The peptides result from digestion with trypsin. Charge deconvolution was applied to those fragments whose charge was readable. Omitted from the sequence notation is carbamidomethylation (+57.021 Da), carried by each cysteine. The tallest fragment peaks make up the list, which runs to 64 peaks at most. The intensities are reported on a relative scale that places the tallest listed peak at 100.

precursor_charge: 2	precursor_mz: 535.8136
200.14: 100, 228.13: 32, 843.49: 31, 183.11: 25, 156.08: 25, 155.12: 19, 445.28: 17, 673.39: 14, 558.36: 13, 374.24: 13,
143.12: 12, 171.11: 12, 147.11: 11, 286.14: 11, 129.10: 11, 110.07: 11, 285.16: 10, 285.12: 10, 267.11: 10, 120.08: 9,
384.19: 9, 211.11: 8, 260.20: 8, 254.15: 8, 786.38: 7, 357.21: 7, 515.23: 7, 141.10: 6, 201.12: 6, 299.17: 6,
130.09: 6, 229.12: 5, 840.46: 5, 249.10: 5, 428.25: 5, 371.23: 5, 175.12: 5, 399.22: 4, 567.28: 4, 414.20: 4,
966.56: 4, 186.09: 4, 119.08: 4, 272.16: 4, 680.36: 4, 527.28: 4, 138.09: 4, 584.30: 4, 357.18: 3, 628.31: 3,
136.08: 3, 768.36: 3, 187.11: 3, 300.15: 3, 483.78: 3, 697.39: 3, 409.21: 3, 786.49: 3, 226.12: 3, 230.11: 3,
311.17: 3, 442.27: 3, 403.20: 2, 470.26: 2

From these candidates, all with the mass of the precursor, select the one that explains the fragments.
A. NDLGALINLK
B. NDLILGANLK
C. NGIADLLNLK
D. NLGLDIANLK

(D)

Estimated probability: 99%
Fragment assignments:
  129.10 y1-H2O
  130.09 y1-NH3
  143.12 LG-CO internal
  147.11 y1
  171.11 LG internal
  186.09 AN internal
  200.14 a2
  201.12 LD-CO internal
  211.11 b2-NH3
  228.13 b2
  229.12 LD internal
  260.20 y2
  285.16 b3
  286.14 GLD internal
  299.17 IAN internal
  357.21 y3-NH3
  374.24 y3
  399.22 LGLD internal
  414.20 DIAN internal
  428.25 y4-NH3
  445.28 y4
  558.36 y5
  673.39 y6
  680.36 b7-NH3
  697.39 b7
  843.49 y8